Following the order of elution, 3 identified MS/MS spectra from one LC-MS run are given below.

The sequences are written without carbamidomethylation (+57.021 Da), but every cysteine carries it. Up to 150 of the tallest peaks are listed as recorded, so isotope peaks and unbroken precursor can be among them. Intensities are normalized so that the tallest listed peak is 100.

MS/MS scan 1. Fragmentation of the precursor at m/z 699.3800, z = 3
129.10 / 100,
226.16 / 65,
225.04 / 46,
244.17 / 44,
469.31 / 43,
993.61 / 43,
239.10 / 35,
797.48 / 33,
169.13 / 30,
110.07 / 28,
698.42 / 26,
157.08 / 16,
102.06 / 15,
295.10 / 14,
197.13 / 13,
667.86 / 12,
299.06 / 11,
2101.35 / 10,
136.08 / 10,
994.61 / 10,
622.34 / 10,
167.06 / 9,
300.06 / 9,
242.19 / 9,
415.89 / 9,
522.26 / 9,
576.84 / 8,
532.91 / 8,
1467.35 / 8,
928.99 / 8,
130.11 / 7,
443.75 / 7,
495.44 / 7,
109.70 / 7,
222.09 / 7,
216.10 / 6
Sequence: IKELNNTCEPVVTQPKPK picked at isotope +1, 90%
Explained peaks: 129.10: y_1-H2O; 226.16: y_2-H2O; 244.17: y_2; 469.31: y_4; 993.61: y_9; 797.48: y_7; 102.06: imm(E); 994.61: y_9 isotope; 242.19: b_2; 130.11: y_1-H2O isotope

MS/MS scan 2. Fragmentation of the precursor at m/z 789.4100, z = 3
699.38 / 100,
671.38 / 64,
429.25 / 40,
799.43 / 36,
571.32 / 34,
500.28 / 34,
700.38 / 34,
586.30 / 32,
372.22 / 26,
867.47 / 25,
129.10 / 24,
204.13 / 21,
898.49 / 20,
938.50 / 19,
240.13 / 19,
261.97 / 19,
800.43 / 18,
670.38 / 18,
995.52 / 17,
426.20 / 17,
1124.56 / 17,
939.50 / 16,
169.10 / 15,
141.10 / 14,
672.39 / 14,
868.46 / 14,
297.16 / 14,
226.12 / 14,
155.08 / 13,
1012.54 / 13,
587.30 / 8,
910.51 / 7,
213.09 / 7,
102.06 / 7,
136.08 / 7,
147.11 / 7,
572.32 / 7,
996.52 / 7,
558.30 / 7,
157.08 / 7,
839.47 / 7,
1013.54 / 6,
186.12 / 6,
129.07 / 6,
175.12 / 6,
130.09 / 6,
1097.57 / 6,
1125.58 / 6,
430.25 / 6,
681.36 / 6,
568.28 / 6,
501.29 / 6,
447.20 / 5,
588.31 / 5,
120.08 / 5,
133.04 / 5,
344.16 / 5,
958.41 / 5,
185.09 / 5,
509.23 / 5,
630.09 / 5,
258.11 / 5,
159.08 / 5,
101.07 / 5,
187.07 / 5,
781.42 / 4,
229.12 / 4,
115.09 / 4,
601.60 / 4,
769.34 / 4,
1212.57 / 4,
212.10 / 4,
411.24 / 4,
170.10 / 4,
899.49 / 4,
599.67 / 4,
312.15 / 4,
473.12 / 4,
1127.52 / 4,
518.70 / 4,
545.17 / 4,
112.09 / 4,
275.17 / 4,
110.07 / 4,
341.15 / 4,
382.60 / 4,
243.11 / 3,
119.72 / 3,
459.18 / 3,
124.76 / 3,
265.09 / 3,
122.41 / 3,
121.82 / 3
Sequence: RVENSIPAAGETQNVEVAAGPAGK picked at isotope +1, 90%
Explained peaks: 699.38: b_6; 671.38: a_6; 429.25: y_5; 799.43: y_9; 571.32: y_7; 500.28: y_6; 700.38: b_6 isotope; 586.30: b_5; 372.22: y_4; 867.47: b_8; 129.10: y_1-H2O; 204.13: y_2; 898.49: y_10; 938.50: b_9; 240.13: internal-PAA; 800.43: y_9 isotope; 670.38: y_8; 995.52: b_10; 426.20: internal-PAAGE; 1124.56: b_11; 939.50: b_9 isotope; 169.10: internal-PA; 141.10: internal-PA-CO; 672.39: a_6 isotope; 297.16: internal-PAAG; 226.12: internal-AGP; 155.08: internal-GP; 1012.54: y_11; 587.30: b_5 isotope; 910.51: a_9; 102.06: imm(E); 147.11: y_1; 572.32: y_7 isotope; 996.52: b_10 isotope; 558.30: a_5; 839.47: a_8; 1013.54: y_11 isotope; 186.12: y_2-H2O; 129.07: internal-AG; 130.09: y_1-NH3; 430.25: y_5 isotope; 681.36: b_6-H2O; 568.28: b_5-H2O; 501.29: y_6 isotope; 344.16: internal-TQN; 258.11: internal-AGE; 159.08: internal-GE-CO; 101.07: imm(Q); 187.07: internal-GE; 781.42: y_9-H2O; 229.12: internal-VE; 170.10: internal-PA isotope; 899.49: y_10 isotope; 112.09: imm(R-NH3); 275.17: y_3; 243.11: internal-QN

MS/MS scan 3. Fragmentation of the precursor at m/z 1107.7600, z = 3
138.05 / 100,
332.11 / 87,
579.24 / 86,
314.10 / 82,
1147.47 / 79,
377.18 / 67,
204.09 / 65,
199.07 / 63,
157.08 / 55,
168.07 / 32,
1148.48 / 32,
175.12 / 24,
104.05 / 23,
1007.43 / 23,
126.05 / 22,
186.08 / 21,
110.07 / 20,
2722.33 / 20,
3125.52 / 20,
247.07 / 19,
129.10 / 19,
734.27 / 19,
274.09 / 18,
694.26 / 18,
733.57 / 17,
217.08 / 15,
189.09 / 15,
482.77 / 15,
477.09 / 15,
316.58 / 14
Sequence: DTDMDGVGDQCDNCPLEHNPDQLDSDSDR picked at isotope +1, 85%
Explained peaks: 332.11: b_3; 579.24: y_5; 314.10: b_3-H2O; 1147.47: y_10; 377.18: y_3; 199.07: b_2-H2O; 1148.48: y_10 isotope; 175.12: y_1; 104.05: imm(M); 110.07: imm(H); 247.07: internal-DM; 734.27: b_7; 694.26: y_6; 217.08: b_2; 189.09: a_2

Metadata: Sample: Homo sapiens. The sample: material: peripheral blood mononuclear cell culture supernatant; treatment: untreated control; extract: secreted proteins; method: Q Exactive shotgun proteomics. Proteins were proteolysed with trypsin. Note that fragmentation was by HCD.